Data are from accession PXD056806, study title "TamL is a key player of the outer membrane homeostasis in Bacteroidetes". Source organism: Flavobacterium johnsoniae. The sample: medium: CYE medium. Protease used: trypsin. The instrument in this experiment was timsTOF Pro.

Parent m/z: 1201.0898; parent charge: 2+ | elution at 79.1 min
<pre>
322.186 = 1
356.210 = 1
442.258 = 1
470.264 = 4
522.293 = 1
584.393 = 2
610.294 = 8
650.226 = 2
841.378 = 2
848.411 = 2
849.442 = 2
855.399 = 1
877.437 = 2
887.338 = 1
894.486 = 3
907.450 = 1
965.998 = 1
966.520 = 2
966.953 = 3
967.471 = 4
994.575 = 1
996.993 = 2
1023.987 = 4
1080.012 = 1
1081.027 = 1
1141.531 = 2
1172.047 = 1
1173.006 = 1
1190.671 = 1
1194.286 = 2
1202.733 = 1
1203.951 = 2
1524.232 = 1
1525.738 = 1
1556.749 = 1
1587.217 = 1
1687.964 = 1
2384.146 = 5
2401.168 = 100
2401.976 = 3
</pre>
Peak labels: y2 +FR 322.186; y5 +NSS 610.294; y19++ 1080.012; b4 470.264; b7 +PFY 877.437; a7 849.442; precursor 2401.168
Best hit: LELNPFYSSDENVLGLNSSFR
Confidence in the match: strong
Alternatives: n/a
Elemental formula: C107H161N27O36; Monoisotopic mass: 2400.1598 Da; Backbone bonds with an ion: 5 of 20; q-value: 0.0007; Precursor neutral mass: 2400.165 Da